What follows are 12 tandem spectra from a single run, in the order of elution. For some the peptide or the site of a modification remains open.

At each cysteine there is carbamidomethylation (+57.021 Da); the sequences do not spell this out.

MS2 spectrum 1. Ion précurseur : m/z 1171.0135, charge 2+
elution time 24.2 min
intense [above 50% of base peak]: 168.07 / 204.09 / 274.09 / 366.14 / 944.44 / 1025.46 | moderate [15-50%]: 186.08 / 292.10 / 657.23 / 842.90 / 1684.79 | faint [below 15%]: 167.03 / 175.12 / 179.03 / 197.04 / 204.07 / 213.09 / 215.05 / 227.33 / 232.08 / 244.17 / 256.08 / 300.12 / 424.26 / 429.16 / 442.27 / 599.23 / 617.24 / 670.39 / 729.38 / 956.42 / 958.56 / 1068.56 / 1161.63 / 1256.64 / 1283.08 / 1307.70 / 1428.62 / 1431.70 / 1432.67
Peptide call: SPDESTPELSAEPTPK with O-linked sugar of composition HexNAc1Hex1NeuAc1 (+656.228 Da) (unlocalised), probability 0.90
Observed mass: 2340.012 Da
Fragment assignments:
ion	m/z
ox HexNAc-2H2O	168.07
ox HexNAc-H2O	186.08
ox HexNAc	204.09
internal PD	213.09
y2	244.17
ox NeuAc-H2O	274.09
ox NeuAc	292.10
b3	300.12
ox HexHexNAc	366.14
y4-18	424.26
b4	429.16
y4	442.27
b6-18	599.23
b6	617.24
ox HexHexNAcNeuAc	657.23
y7	729.38
Y0^2	842.90
Y1^2	944.44
b9	956.42
y10	1068.56
y12	1256.64
Y0	1684.79

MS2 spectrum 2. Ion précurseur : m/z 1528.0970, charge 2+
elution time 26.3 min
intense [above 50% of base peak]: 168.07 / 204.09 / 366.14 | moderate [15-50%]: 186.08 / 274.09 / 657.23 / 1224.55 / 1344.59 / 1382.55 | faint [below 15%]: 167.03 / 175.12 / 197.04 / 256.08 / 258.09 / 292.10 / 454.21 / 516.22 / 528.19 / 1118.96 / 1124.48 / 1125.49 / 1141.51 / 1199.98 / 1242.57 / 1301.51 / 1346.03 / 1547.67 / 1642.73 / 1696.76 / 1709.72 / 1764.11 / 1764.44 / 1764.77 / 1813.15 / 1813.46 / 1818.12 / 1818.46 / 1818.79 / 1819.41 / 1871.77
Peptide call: no peptide assigned
Observed mass: 3054.179 Da

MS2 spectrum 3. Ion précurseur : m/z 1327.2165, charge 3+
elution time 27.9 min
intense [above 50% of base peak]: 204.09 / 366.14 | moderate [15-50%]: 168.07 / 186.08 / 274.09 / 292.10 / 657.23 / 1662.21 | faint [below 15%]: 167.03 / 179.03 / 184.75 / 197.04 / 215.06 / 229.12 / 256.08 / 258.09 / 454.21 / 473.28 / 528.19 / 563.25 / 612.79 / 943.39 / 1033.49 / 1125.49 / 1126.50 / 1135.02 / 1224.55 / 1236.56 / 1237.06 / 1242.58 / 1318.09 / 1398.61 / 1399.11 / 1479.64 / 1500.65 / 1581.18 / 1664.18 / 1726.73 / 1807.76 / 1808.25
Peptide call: not identified
Observed mass: 3978.628 Da

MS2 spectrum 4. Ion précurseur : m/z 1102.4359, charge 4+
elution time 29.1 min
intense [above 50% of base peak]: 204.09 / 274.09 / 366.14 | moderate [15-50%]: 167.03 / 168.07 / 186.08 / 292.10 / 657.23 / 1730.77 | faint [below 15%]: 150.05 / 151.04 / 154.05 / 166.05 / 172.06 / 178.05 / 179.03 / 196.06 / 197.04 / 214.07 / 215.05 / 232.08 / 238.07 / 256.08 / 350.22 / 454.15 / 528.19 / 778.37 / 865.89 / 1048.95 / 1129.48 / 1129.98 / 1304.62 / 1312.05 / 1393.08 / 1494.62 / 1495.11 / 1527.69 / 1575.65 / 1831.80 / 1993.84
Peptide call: no confident match
Observed mass: 4405.714 Da

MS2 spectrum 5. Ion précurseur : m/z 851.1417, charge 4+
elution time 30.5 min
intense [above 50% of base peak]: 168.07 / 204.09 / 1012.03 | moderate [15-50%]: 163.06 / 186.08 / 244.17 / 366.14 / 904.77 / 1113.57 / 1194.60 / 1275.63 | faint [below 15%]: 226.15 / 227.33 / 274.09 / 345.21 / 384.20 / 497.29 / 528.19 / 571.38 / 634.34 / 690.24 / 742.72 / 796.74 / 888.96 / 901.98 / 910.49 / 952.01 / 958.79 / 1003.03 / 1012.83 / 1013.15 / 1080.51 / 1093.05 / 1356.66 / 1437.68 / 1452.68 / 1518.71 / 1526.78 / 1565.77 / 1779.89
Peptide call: VFHIHN[Glycan:HexNAc3Hex6]ESWVLLTPK, probability 0.90
Mods: an N-glycan of composition HexNAc3Hex6 on N6; Chemical formula: C147H229N25O66; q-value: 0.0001; Observed mass: 3400.538 Da
Fragment assignments:
ion	m/z
ox HexNAc-2H2O	168.07
ox HexNAc-H2O	186.08
ox HexNAc	204.09
y2-18	226.15
y2	244.17
y3	345.21
ox HexHexNAc	366.14
b3	384.20
b4	497.29
ox Hex2HexNAc	528.19
y5	571.38
b5	634.34
Y2^3	742.72
Y3^3	796.74
Y5^3	904.77
Y0^2	910.49
Y1^2	1012.03
Y2^2	1113.57
Y3^2	1194.60
Y4^2	1275.63
Y5^2	1356.66

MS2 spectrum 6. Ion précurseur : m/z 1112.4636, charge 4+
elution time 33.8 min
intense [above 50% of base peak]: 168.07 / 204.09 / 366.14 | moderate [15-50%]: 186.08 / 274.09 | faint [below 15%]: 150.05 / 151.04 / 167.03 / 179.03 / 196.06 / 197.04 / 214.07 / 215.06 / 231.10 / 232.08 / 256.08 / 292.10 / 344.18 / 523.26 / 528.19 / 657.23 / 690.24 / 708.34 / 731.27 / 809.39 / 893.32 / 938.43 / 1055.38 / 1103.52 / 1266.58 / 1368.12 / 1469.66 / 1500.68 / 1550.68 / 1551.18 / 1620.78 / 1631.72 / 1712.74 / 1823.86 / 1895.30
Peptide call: TELFSSSCPGGIMLN[Glycan:HexNAc4Hex5NeuAc1]ETGQGYQR isolated at M+1, probability 0.90
Mods: an N-glycan of composition HexNAc4Hex5NeuAc1 on N15; Chemical formula: C179H285N35O91S2; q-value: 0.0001; Observed mass: 4445.825 Da (M+1 peak)
Fragment assignments:
ion	m/z
ox HexNAc-2H2O	168.07
ox HexNAc-H2O	186.08
ox HexNAc	204.09
b2	231.10
ox NeuAc-H2O	274.09
ox NeuAc	292.10
b3	344.18
ox HexHexNAc	366.14
y4	523.26
ox Hex2HexNAc	528.19
ox HexHexNAcNeuAc	657.23
y6	708.34
y7	809.39
y8	938.43
Y0^2	1266.58
Y1^2	1368.12
Y2^2	1469.66
Y3^2	1550.68
Y3^2 isotope	1551.18
y15	1620.78
Y4^2	1631.72
Y5^2	1712.74

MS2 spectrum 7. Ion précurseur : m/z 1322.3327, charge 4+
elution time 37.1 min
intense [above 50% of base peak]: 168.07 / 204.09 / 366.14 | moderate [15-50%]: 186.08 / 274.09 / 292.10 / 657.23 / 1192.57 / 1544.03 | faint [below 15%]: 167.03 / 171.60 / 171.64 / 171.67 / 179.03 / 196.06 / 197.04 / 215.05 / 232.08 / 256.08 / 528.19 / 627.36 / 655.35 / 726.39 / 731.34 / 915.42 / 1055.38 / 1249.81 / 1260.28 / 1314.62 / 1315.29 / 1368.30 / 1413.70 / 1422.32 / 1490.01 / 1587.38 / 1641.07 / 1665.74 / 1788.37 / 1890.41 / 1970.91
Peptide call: none found
Observed mass: 5285.302 Da

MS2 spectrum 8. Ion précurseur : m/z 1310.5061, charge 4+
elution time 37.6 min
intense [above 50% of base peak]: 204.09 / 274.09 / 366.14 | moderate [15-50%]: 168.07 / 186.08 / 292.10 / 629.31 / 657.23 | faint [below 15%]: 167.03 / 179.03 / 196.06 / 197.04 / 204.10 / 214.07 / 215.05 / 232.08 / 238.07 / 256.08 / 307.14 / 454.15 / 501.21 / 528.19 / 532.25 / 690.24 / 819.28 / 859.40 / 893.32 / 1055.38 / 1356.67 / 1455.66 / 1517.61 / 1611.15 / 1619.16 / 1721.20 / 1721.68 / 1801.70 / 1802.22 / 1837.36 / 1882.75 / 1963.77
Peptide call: unknown
Observed mass: 5237.995 Da

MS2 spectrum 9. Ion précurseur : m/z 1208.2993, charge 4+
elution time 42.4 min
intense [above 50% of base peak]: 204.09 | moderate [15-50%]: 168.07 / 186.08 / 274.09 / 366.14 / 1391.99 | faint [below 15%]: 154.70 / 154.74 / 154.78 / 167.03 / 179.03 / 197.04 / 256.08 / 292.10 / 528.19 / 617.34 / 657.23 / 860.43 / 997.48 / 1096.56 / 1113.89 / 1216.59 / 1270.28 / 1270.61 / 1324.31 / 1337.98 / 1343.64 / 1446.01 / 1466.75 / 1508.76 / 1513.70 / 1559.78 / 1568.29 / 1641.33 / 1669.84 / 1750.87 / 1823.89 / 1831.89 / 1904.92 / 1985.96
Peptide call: none found
Observed mass: 4829.168 Da

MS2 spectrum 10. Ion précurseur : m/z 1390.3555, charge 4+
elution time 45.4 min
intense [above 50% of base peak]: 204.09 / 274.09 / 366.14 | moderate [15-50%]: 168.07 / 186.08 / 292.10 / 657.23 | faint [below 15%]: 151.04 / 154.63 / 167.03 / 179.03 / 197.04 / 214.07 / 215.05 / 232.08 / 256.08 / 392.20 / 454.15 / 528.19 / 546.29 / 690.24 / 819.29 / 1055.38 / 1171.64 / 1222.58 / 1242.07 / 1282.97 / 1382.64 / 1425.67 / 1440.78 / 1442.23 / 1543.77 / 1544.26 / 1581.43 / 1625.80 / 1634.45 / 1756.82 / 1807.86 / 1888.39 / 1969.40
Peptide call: not identified
Observed mass: 5557.393 Da

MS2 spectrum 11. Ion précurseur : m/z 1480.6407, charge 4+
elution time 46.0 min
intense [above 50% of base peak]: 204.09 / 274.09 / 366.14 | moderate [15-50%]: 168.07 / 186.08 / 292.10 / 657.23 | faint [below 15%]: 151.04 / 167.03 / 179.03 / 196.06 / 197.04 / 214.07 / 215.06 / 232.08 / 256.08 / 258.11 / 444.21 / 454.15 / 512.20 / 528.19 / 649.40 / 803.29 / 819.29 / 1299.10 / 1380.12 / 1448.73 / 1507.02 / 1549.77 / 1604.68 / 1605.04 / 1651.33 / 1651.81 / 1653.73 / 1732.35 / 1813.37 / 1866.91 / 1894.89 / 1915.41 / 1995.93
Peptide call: no reliable match
Observed mass: 5918.534 Da

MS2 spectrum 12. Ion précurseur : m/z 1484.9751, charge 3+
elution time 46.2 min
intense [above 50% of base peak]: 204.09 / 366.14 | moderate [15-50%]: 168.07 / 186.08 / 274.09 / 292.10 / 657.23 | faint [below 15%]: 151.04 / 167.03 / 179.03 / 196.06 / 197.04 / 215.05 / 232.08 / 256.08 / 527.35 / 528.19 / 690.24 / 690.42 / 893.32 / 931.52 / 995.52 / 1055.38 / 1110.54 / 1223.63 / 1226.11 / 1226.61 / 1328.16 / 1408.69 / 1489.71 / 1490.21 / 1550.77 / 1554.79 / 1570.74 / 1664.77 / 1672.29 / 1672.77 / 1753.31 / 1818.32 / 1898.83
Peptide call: AFITN[Glycan:HexNAc4Hex5NeuAc2]FSMIIDGM[Oxidation]TYPGIIK, probability 0.90
Mods: an N-glycan of composition HexNAc4Hex5NeuAc2 on N5 and oxidation on M13; Chemical formula: C188H298N28O90S2; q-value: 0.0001; Observed mass: 4451.903 Da
Fragment assignments:
ion	m/z
ox HexNAc-2H2O	168.07
ox HexNAc-H2O	186.08
ox HexNAc	204.09
ox NeuAc-H2O	274.09
ox NeuAc	292.10
ox HexHexNAc	366.14
y5	527.35
ox Hex2HexNAc	528.19
ox HexHexNAcNeuAc	657.23
y6	690.42
y9-64	931.52
y9	995.52
y10	1110.54
y11	1223.63
Y1^2	1226.11
Y1^2 isotope	1226.61
Y4^2	1489.71
Y4^2 isotope	1490.21
y14	1554.79
Y5^2	1570.74

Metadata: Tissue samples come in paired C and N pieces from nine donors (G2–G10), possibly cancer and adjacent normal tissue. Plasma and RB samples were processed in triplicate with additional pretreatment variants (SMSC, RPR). Sample conditions: material: plasma. Enzyme used for proteolysis: trypsin. Precursors were fragmented using HCD.